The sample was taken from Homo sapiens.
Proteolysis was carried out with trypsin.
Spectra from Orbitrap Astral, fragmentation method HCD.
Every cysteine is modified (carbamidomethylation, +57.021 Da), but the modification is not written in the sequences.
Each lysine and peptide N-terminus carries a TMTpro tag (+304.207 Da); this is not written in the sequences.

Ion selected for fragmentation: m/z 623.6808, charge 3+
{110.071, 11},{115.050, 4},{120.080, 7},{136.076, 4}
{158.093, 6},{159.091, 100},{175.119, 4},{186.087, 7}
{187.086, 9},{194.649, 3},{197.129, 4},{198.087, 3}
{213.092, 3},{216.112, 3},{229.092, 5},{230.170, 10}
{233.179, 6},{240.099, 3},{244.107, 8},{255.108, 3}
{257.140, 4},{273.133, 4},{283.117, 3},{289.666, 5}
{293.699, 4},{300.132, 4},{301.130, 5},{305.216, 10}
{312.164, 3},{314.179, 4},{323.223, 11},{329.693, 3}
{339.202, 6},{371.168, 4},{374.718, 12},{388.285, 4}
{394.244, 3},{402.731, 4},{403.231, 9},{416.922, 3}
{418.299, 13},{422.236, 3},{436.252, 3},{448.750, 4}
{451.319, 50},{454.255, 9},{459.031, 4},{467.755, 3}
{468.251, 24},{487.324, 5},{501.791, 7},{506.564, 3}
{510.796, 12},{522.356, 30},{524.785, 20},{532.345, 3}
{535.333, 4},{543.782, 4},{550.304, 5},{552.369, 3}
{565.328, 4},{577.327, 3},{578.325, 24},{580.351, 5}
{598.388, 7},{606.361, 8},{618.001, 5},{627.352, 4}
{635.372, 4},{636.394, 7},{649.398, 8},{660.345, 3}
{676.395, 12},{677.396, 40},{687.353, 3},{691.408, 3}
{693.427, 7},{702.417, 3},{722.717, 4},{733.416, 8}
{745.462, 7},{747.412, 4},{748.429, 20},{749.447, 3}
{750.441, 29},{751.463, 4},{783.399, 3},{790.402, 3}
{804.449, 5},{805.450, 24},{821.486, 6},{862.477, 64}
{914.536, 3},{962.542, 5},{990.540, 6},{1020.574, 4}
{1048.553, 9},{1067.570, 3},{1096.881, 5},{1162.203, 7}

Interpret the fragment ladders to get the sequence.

In neutral form, the 3+ precursor at m/z 623.6808 has a mass of 1868.021 Da.

y ions in order from the C-terminus, measured from water plus a proton (19.018):
y1 451.319: +432.301 = K(+304.21)
y2 522.356: +71.037 = A
y3 636.394: +114.038 = N
y4 693.427: +57.033 = G
y5 750.441: +57.014 = G
y6 821.486: +71.045 = A
Interval from the last y ion to the full peptide (MH+): 1047.54 = residues left unassigned

With a proton (1.007) as the starting point, the b ladder from the N-terminus reads:
b1 418.299: +417.292 = L/I with the terminal +304.21
b2 578.325: +160.026 = C(+57.02)
b3 677.396: +99.071 = V
b4 748.429: +71.033 = A
b5 805.450: +57.021 = G
b6 862.477: +57.027 = G
b7 1048.553: +186.076 = W

The peptide that matches is LCVAGGWAGGNAK, with a calculated mass of 1868.022 Da. The ladders do not distinguish L from I.

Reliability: 0.99
Annotated peaks:
451.319 → y1
522.356 → y2
636.394 → y3
693.427 → y4
750.441 → y5
821.486 → y6
418.299 → b1
578.325 → b2
677.396 → b3
748.429 → b4
805.450 → b5
862.477 → b6
1048.553 → b7
676.395 → y4-NH3
733.416 → y5-NH3
804.449 → y6-NH3
402.731 → y6-NH3^2
990.540 → y7-NH3
649.398 → a3
618.001 → p-NH3^3
115.050 → int GG
158.093 → int NA-CO
186.087 → int NA
216.112 → int GW-CO
229.092 → int GGN
244.107 → int GW
300.132 → int AGGN
301.130 → int GGW
159.091 → W immonium
305.216 → tag ion